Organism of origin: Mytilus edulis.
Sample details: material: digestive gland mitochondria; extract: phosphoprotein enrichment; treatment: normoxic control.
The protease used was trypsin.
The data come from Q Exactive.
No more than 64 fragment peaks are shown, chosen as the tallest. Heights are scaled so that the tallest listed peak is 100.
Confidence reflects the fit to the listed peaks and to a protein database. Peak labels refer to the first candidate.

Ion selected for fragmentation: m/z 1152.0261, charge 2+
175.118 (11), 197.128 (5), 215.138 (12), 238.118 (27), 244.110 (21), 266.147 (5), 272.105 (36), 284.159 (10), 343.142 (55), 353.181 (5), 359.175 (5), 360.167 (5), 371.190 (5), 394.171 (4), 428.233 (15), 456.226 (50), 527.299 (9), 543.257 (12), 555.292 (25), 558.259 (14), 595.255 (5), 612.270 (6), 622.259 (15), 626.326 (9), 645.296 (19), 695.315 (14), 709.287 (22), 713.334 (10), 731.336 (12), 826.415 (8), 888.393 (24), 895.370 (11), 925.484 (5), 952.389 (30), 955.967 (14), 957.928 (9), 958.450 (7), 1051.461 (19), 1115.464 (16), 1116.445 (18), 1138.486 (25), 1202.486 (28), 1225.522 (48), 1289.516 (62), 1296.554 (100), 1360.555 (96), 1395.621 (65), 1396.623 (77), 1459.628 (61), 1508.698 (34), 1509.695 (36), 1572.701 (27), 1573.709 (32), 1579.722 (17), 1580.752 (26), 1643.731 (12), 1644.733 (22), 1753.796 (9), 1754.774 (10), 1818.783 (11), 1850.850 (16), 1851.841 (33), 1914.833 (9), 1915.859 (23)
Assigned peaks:
- y1 +R, 175.118
- y5, 622.259
- y6 +S, 709.287
- y7 +W, 895.370
- y8 +G, 952.389
- y9 +Y, 1115.464
- y10 +S, 1202.486
- y11 +S, 1289.516
- y12 +A, 1360.555
- y13 +V, 1459.628
- y14 +L, 1572.701
- y15 +A, 1643.731
- y17 +PC[Propionamide], 1914.833
- y17++, 957.928
- b2 +LT, 215.138
- b7, 731.336
- y5-CH4SO, 558.259
- y6-CH4SO, 645.296
- y8-CH4SO, 888.393
- y9-CH4SO, 1051.461
- y10-CH4SO, 1138.486
- y11-CH4SO, 1225.522
- y12-CH4SO, 1296.554
- y13-CH4SO, 1395.621
- y14-CH4SO, 1508.698
- y16-CH4SO, 1753.796
- y17-CH4SO, 1850.850
- b2-H2O, 197.128
- b3-H2O, 284.159
- b4-H2O, 371.190
- b8-H2O, 826.415
- b9-H2O, 925.484
- int. PC[Propionamide]A, 343.142
- int. C[Propionamide]AL, 359.175
- int. PC[Propionamide]AL, 456.226
- int. PC[Propionamide]ALV, 555.292
- int. PC[Propionamide]ALVA, 626.326
- y13-CH4SO 13C, 1396.623
- y14-CH4SO 13C, 1509.695
- y14 13C, 1573.709
- y15 13C, 1644.733
- y17-CH4SO 13C, 1851.841
Possible peptides:
  LTSSPC[Propionamide]ALVASSYGWSGNM[Oxidation]ER (75%)
Neutral mass: 2302.038 Da